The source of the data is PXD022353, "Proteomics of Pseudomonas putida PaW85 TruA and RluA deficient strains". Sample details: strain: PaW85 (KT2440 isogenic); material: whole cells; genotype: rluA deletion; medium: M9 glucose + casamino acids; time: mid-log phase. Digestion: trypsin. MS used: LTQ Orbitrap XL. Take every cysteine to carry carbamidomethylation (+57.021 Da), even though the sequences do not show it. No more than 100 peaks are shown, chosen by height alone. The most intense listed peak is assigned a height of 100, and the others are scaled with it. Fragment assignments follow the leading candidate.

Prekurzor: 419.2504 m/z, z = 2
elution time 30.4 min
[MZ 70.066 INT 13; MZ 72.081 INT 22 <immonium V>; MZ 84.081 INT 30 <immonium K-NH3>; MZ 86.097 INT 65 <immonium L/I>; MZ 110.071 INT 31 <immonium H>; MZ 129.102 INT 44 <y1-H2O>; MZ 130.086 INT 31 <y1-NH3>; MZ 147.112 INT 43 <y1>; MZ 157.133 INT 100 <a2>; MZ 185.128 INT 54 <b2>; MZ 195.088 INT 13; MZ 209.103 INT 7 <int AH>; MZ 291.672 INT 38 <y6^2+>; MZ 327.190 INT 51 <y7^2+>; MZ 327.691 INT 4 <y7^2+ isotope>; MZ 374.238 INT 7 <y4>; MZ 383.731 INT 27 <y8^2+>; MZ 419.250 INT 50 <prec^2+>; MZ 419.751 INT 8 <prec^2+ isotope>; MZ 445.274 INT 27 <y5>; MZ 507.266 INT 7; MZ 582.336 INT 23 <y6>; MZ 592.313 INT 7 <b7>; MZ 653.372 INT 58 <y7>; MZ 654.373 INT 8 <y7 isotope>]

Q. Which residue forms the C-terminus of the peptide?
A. It is lysine (K).

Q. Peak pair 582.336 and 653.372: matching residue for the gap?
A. Taking the difference yields 71.036, in agreement with alanine (A), residue mass 71.037.

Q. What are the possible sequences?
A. ALAHAAGVK
Certainty: high

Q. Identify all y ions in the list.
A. y1, y4, y5, y6, y7 and y8.

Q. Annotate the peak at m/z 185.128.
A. Identity of m/z 185.128: b2 - the first 2 residues (AL), charge 1+.

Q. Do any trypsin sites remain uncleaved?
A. No.

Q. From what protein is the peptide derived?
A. Cys-tRNA(Pro)/Cys-tRNA(Cys) deacylase (ybaK, Q88NX6), residues 72 to 80.